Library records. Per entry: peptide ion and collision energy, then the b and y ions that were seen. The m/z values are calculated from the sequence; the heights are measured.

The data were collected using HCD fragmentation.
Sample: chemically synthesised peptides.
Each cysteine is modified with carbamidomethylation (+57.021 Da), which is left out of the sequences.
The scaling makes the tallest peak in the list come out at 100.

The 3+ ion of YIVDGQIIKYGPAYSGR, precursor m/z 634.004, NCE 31
175.119(12.6%) = y1
277.155(35.9%) = b2
325.666(3.9%) = y6^2
482.236(5.2%) = y4
499.756(10.3%) = y9^2
548.271(5.6%) = b5
553.273(4.0%) = y5
556.298(7.0%) = y10^2
612.840(6.9%) = y11^2
650.326(14.9%) = y6
705.380(31.1%) = y13^2
707.347(26.0%) = y7
762.894(27.3%) = y14^2
812.428(100.0%) = y15^2
868.970(13.7%) = y16^2
870.410(30.4%) = y8
998.505(17.2%) = y9
1111.589(9.8%) = y10

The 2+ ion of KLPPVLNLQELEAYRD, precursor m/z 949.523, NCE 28
242.186(0.9%) = b2
290.146(0.3%) = y2
339.239(0.5%) = b3
524.246(1.0%) = y4
535.360(0.3%) = b5
648.444(0.3%) = b6
653.289(0.6%) = y5
766.373(0.6%) = y6
780.407(1.8%) = y13^2
804.953(0.2%) = b14^2
828.933(100.0%) = y14^2
883.004(0.7%) = b15^2
885.475(2.5%) = y15^2
895.416(0.6%) = y7
1023.474(0.9%) = y8
1136.558(0.7%) = y9
1250.601(1.3%) = y10
1363.685(0.7%) = y11
1374.799(0.2%) = b12
1559.806(0.7%) = y13
1656.859(0.2%) = y14

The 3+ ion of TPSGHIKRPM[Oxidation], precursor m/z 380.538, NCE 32
166.053(2.6%) = y1
199.108(10.3%) = b2
263.106(17.1%) = y2
274.155(1.5%) = y4^2
330.697(6.8%) = y5^2
399.226(32.8%) = y6^2
419.207(18.6%) = y3
427.737(19.3%) = y7^2
439.254(65.3%) = b8^2
471.253(100.0%) = y8^2
487.780(33.6%) = b9^2
519.779(35.0%) = y9^2
547.302(70.9%) = y4
660.386(48.0%) = y5
797.445(4.6%) = y6
854.466(4.5%) = y7
877.500(8.3%) = b8
941.499(5.6%) = y8

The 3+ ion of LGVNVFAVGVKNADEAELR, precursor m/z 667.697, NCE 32
171.113(23.3%) = b2
175.119(19.5%) = y1
270.181(10.0%) = b3
288.203(17.9%) = y2
384.224(18.0%) = b4
417.246(3.6%) = y3
483.293(8.2%) = b5
488.283(7.8%) = y4
523.267(11.6%) = y9^2
572.801(4.3%) = y10^2
601.312(17.9%) = y11^2
617.325(18.1%) = y5
650.846(31.8%) = y12^2
686.365(35.0%) = y13^2
732.352(11.4%) = y6
759.899(100.0%) = y14^2
803.389(18.6%) = y7
809.433(35.4%) = y15^2
857.444(3.0%) = b17^2
866.455(64.7%) = y16^2
915.989(13.1%) = y17^2
917.432(23.8%) = y8
944.500(51.4%) = y18^2
1045.527(18.1%) = y9
1144.596(4.0%) = y10
1201.617(21.0%) = y11
1300.686(7.0%) = y12
1371.723(4.4%) = y13
1518.791(3.1%) = y14

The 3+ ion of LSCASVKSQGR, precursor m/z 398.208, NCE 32
175.119(10.9%) = y1
201.123(12.2%) = b2
232.140(9.2%) = y2
288.167(14.6%) = y5^2
337.701(7.4%) = y6^2
360.199(11.8%) = y3
381.217(26.0%) = y7^2
416.735(36.1%) = y8^2
447.231(95.9%) = y4
496.751(44.9%) = y9^2
540.267(73.9%) = y10^2
575.326(100.0%) = y5
674.394(38.2%) = y6
761.426(79.9%) = y7
832.464(64.0%) = y8

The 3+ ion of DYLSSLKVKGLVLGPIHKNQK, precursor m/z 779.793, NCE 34
147.113(100.0%) = y1
195.111(6.9%) = y3^2
275.171(9.9%) = y2
279.098(61.5%) = b2
389.214(12.8%) = y3
392.182(21.7%) = b3
432.756(9.5%) = y7^2
461.267(22.0%) = y8^2
517.309(10.3%) = y4
654.368(20.4%) = y5
864.505(19.1%) = y7
921.526(29.7%) = y8
973.599(9.7%) = y18^2
1034.588(22.8%) = b9
1034.611(22.8%) = y9

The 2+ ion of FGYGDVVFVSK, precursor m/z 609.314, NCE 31
147.113(19.3%) = y1
205.097(55.1%) = b2
234.145(50.1%) = y2
333.213(24.5%) = y3
368.160(9.7%) = b3
425.182(3.8%) = b4
480.282(43.0%) = y4
507.269(13.9%) = y9^2
540.209(7.5%) = b5
579.350(35.4%) = y5
639.277(4.6%) = b6
678.419(22.7%) = y6
738.346(7.6%) = b7
793.445(24.5%) = y7
850.467(100.0%) = y8
885.414(3.2%) = b8
1013.530(36.0%) = y9
1070.552(49.8%) = y10